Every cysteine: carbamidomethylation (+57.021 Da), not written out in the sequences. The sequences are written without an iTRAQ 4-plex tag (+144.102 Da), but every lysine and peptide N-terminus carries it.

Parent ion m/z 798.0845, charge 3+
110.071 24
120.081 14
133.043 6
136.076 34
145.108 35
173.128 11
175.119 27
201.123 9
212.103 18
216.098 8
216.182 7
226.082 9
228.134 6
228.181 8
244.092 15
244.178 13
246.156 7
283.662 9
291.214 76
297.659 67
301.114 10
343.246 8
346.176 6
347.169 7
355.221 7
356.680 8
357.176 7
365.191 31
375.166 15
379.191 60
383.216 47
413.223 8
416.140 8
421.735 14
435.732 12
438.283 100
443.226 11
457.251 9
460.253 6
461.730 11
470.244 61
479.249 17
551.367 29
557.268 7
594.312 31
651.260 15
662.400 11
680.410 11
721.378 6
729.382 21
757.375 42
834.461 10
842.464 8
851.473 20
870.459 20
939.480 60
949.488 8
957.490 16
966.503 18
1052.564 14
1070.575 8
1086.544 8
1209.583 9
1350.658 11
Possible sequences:
  THPNYISIINEDGNEIFK - secure
Modified residues: only the fixed ones
Error: +0.1 ppm
Backbone bonds with an ion: 14 of 17
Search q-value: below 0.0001
Organism: Mus musculus
Residues whose order the peaks leave open: P3-N4, N10-E11, G13-N14
Peak annotations: 110.071 -> immonium H, 120.081 -> immonium F, 136.076 -> immonium Y, 145.108 -> tag ion, 173.128 -> int(IS-CO), 201.123 -> int(IS), 212.103 -> int(PN), 216.098 -> int(NE-CO), 226.082 -> int(NE-H2O), 228.134 -> int(IN), 244.092 -> int(NE), 246.156 -> b1, 291.214 -> y1, 297.659 -> b4²⁺, 301.114 -> int(GNE), 355.221 -> a2, 357.176 -> int(INE), 375.166 -> int(PNY), 379.191 -> b5²⁺, 383.216 -> b2, 416.140 -> int(NEDG), 435.732 -> b6²⁺, 438.283 -> y2, 470.244 -> b7-H2O²⁺, 479.249 -> b7²⁺, 551.367 -> y3, 594.312 -> b4, 662.400 -> y4-H2O, 680.410 -> y4, 729.382 -> a5, 757.375 -> b5, 842.464 -> a6, 851.473 -> y6, 870.459 -> b6, 939.480 -> b7-H2O, 957.490 -> b7, 966.503 -> y7, 1052.564 -> b8-H2O, 1070.575 -> b8, 1209.583 -> y9

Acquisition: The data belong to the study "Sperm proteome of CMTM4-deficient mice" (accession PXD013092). Source organism: Mus musculus. The sample: material: sperm; itraq mix: Cmtm4 knockout and wild type. Cleaved with trypsin. Note that the instrument was Q Exactive.